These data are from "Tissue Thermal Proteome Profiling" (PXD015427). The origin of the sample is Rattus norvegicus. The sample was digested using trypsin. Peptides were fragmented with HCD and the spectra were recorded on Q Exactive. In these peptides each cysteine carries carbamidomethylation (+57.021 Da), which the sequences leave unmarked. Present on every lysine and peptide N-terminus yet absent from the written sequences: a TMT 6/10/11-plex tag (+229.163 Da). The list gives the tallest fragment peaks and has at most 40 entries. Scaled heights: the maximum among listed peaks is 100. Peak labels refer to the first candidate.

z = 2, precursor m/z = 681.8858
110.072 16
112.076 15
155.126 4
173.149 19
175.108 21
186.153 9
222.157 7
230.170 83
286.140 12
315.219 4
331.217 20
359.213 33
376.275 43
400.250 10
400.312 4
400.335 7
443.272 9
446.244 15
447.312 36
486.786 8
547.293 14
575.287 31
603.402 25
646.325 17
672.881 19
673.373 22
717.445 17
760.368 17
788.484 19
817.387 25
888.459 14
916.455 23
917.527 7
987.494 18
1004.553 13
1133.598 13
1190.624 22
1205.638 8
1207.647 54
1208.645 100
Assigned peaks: 230.170: intact tag; 376.275: y1; 447.312: y2; 359.213: b1; 575.287: b3; 817.387: b6; 603.402: y4; 916.455: b7; 673.373: p-17^2; 331.217: a1; 788.484: y6; 672.881: p-18^2; 987.494: b8; 717.445: y5; 760.368: b5; 646.325: b4; 446.244: b2; 888.459: a7; 547.293: a3; 1004.553: y8; 917.527: y7
Shortlist:
- ESEANGVAK | 99%
Formula: C52[13C]8H101N13[15N]2O20
Monoisotopic mass: 1361.7556 Da
Mass error: +1.0 ppm
Share of listed intensity explained: 60%
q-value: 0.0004
Residues the ladder does not order: none